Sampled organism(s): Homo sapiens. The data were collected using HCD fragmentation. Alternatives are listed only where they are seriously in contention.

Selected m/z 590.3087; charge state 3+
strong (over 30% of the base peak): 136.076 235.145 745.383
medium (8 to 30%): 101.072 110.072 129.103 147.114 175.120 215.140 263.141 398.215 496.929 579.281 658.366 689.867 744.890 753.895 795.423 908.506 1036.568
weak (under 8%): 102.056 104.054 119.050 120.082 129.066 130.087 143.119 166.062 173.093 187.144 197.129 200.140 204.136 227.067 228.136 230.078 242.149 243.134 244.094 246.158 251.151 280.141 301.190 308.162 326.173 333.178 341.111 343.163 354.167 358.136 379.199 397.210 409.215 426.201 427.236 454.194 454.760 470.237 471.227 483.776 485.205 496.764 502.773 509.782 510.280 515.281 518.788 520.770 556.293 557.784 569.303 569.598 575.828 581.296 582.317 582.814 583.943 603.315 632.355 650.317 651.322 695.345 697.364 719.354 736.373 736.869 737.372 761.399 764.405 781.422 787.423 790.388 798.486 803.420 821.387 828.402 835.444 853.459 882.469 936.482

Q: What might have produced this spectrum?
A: YVQDNIQLHGQQVAR (very strong)

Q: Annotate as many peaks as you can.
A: 175.120 [y1 +R], 246.158 [y2 +A], 658.366 [y6], 795.423 [y7 +H], 398.215 [y7++], 908.506 [y8 +L], 454.760 [y8++], 1036.568 [y9 +Q], 518.788 [y9++], 632.355 [y11++ +NI], 689.867 [y12++ +D], 753.895 [y13++ +Q], 803.420 [y14++ +V], 263.141 [b2 +YV], 510.280 [y9-NH3++], 744.890 [y13-H2O++], 745.383 [y13-NH3++], 235.145 [a2], 200.140 [int(VQ-CO)], 228.136 [int(VQ)], 230.078 [int(DN)], 242.149 [int(IQ)], 244.094 [int(QD)], 251.151 [int(LH)], 343.163 [int(VQD)], 358.136 [int(QDN)], 101.072 [Imm-Q], 110.072 [Imm-H], 136.076 [Imm-Y]

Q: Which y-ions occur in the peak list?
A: y1, y2, y6, y7, y8, y9, y11, y12, y13 and y14.

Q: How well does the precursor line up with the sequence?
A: Error +1.5 ppm vs. calculated m/z 590.3078.

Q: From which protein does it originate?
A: Methionine synthase reductase (MTRR, Q9UBK8), residues 624 to 638.